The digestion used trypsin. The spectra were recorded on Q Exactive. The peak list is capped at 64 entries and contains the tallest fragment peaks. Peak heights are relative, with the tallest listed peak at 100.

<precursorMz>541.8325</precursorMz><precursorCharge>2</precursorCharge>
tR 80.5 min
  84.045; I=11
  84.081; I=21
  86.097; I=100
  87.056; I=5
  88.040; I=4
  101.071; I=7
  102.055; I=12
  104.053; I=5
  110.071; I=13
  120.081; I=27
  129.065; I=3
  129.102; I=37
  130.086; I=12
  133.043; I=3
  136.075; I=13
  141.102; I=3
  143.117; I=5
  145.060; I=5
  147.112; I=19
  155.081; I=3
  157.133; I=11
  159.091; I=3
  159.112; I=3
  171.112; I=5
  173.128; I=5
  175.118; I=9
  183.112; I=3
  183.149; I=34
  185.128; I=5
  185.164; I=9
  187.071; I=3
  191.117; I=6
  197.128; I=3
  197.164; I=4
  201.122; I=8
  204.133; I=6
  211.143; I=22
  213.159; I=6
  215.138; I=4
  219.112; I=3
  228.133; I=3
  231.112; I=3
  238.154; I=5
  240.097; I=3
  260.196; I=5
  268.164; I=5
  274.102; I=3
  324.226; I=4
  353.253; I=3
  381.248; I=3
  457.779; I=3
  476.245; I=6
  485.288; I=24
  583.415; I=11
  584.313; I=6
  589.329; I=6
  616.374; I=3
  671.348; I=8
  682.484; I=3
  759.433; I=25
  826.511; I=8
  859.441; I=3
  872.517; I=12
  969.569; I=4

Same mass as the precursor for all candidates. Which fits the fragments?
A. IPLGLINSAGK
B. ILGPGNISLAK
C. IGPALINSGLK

A, that is, IPLGLINSAGK. Matches (b and y ions) = 11 for A, 4 for B and 6 for C.

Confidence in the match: high, 99%
Marked peaks: 147.112 -> y1+; 204.133 -> y2+; 476.245 -> y5+; 589.329 -> y6+; 759.433 -> y8+; 872.517 -> y9+; 969.569 -> y10+; 485.288 -> y10++; 211.143 -> b2+; 324.226 -> b3+; 381.248 -> b4+; 129.102 -> y1-H2O+; 130.086 -> y1-NH3+; 183.149 -> a2+; 353.253 -> a4+; 101.071 -> internal AG-CO; 129.065 -> internal AG; 143.117 -> internal LG-CO; 171.112 -> internal LG; 228.133 -> internal IN; 268.164 -> internal PLG; 84.081 -> imm. K-NH3; 86.097 -> imm. L/I; 87.056 -> imm. N